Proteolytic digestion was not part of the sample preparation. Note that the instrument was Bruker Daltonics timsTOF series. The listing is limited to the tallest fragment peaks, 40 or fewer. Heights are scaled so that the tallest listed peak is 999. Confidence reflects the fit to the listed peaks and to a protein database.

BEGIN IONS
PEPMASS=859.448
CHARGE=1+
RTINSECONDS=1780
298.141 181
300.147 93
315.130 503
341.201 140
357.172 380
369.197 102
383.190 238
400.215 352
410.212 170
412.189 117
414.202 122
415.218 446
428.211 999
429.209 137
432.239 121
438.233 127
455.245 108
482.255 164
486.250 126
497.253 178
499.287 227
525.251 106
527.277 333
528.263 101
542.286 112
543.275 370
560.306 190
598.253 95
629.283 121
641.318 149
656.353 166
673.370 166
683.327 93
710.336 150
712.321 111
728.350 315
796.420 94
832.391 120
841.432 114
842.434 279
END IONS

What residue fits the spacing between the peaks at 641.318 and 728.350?
Gap: 87.032 | Match: serine (S) | Residue mass: 87.032

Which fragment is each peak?
ion	m/z
y4	432.24
y6 +GA	560.31
y7 +I	673.37
b3 +DAI	300.15
b4 +G	357.17
b5 +A	428.21
b6 +V	527.28
b7 +N	641.32
b8 +S	728.35
y4-NH3	415.22
y5-NH3	486.25
y6-H2O	542.29
y6-NH3	543.28
y7-NH3	656.35
b8-H2O	710.34
a5	400.22
a6	499.29
precursor-H2O	841.43
b5 M+1	429.21

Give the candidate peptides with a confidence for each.
DAIGAVNSL
How sure: secure
Competing matches: -

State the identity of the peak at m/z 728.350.
m/z 728.350 is due to b8, that is, the first 8 residues (DAIGAVNS), charge 1+.

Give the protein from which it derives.
Meiosis regulator and mRNA stability factor 1 (MARF1, Q9Y4F3), residues 845 to 853.

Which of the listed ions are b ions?
b3, b4, b5, b6, b7 and b8.